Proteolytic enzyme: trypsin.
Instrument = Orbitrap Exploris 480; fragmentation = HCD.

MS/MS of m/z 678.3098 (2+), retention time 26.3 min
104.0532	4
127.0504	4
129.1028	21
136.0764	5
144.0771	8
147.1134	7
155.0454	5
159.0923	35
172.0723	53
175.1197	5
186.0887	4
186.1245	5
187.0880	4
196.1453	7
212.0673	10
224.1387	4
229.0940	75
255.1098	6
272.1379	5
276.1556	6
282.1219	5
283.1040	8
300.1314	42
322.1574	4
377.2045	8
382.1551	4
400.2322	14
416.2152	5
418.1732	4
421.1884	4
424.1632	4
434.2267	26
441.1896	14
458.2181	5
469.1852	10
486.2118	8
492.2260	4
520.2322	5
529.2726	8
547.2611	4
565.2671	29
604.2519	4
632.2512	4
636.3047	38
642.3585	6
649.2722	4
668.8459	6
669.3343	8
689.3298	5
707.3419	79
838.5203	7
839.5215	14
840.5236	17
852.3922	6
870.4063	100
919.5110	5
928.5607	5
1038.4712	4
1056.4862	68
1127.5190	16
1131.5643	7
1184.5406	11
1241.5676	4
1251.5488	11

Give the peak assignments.
- y1, 147.11
- y2, 276.16
- y3, 377.20
- y4, 434.23
- y5, 565.27
- y6, 636.30
- y7, 707.34
- y8, 870.41
- y9, 1056.49
- y10, 1127.52
- y11, 1184.54
- y12, 1241.57
- b2, 172.07
- b3, 229.09
- b4, 300.13
- b5, 486.21
- b6, 649.27
- y1-H2O, 129.10
- y4-H2O, 416.22
- y5-H2O, 547.26
- y7-H2O, 689.33
- y8-H2O, 852.39
- y9-H2O, 1038.47
- y9-NH3++, 520.23
- b2-NH3, 155.05
- b3-NH3, 212.07
- b4-H2O, 282.12
- b4-NH3, 283.10
- b5-NH3, 469.19
- b6-NH3, 632.25
- a2, 144.08
- a4, 272.14
- a5, 458.22
- internal-GGA, 186.09
- internal-AWY, 421.19
- internal-AWYA, 492.23
- immonium M, 104.05
- immonium Y, 136.08
- immonium W, 159.09

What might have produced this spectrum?
1) NGGAWYAAMGTEK [almost certain]

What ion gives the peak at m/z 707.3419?
That peak, m/z 707.3419, is y7: the last 7 residues (AAMGTEK), charge 1+.

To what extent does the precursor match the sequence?
Compared with the calculated m/z (678.3061), the error amounts to +5.5 ppm.

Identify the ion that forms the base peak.
You are looking at y8 at m/z 870.4063, which corresponds to the last 8 residues (YAAMGTEK), charge 1+.